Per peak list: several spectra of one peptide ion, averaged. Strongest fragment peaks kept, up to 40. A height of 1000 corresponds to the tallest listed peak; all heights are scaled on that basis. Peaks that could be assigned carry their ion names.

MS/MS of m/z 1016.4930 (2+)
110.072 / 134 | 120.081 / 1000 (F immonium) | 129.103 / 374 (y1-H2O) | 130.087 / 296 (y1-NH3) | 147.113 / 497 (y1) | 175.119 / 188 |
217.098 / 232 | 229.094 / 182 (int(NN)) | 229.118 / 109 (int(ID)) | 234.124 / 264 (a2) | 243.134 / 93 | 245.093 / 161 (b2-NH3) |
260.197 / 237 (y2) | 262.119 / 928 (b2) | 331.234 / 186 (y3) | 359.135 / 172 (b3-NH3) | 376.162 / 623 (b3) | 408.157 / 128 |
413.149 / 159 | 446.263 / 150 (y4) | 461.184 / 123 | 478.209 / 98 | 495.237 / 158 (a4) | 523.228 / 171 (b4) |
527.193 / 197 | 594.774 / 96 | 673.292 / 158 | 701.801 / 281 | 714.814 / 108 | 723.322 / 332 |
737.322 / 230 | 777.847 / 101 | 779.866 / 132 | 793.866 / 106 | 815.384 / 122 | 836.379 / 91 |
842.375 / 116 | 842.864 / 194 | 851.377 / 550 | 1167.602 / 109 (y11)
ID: FNNFINDSLLEGAIDALK with a potassium ion in place of a proton (+37.956 Da) (unlocalised) [90%]
Protein: 6,7-dimethyl-8-ribityllumazine synthase (ribE, P61714) | Protein's organism: Escherichia coli

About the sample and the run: The biological source of the sample is Escherichia coli. MS2 fragmentation method: HCD.